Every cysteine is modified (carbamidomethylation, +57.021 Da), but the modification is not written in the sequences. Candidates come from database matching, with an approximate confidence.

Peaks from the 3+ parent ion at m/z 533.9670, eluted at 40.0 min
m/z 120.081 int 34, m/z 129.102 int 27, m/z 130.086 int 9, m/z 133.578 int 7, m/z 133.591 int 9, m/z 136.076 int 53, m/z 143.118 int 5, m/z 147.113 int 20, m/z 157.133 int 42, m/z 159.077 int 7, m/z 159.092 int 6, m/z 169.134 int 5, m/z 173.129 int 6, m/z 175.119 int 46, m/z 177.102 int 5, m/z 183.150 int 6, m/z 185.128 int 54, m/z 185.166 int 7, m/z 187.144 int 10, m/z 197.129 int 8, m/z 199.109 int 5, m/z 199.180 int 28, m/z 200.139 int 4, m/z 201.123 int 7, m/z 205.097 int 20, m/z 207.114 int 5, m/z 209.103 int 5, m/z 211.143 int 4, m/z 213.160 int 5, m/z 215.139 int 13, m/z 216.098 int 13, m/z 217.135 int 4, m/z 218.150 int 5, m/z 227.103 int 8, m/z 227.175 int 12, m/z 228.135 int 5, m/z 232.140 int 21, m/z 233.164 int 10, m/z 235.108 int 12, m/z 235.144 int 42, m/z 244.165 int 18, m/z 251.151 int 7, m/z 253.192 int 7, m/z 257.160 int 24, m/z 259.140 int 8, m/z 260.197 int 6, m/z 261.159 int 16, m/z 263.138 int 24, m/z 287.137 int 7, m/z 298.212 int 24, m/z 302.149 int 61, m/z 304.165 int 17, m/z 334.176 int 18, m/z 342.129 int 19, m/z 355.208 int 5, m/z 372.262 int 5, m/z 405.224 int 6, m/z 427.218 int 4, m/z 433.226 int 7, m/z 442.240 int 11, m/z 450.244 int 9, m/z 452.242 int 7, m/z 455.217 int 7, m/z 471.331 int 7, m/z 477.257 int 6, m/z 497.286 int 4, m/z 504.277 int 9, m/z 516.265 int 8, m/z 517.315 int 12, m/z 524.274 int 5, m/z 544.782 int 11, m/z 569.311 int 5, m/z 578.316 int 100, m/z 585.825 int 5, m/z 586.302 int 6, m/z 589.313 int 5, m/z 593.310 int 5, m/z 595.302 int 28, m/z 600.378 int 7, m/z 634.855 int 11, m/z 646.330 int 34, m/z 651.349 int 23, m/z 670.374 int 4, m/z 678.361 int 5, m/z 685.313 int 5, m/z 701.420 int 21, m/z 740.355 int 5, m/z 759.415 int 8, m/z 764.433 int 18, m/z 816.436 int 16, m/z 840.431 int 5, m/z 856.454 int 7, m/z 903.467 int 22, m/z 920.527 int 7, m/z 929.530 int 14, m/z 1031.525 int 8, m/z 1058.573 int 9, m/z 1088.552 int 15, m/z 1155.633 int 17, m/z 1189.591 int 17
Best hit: IALITGGASGLGFSHAK
Confidence: very strong, 99%
Molecular formula: C72H118N20O21
Precursor error: +0.7 ppm
Cleavages seen: 14 of 16
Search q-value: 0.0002
Measured neutral mass: 1598.879 Da
Order not shown by the fragments: I1-A2, G7-A8
Identified fragments:
185.13: b2
157.13: a2
646.33: y6
120.08: imm(F)
595.30: y13++
129.10: y1-H2O
298.21: b3
903.47: y9
147.11: y1
1189.59: y13
816.44: y8
1088.55: y12
216.10: int TGG
442.24: y4
544.78: y12++
130.09: y1-NH3
759.42: y7
516.27: y11++
1031.53: y11
201.12: y2-NH3
452.24: y9++
287.14: int TGGA
589.31: y5
218.15: y2
228.14: int GLG
355.21: y3
200.14: y2-H2O
Likely co-fragmented peptide: VYALPEDITEVKPK (3+, m/z 534.63): y2 244.17, b2 263.14, b3 334.18, y3 372.26, y4 471.33, y6 701.42, y8 929.53, y9 1058.57

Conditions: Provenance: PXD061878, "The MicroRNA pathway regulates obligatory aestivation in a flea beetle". The biological source of the sample is Psylliodes chrysocephalus. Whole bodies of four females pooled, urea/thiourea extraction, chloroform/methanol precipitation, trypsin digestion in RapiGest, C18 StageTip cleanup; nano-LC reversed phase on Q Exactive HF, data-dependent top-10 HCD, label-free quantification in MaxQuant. Conditions of this sample: material: whole body, adult females (pool of 4). Peptides were produced with trypsin as the protease. For these spectra the fragmentation method was HCD.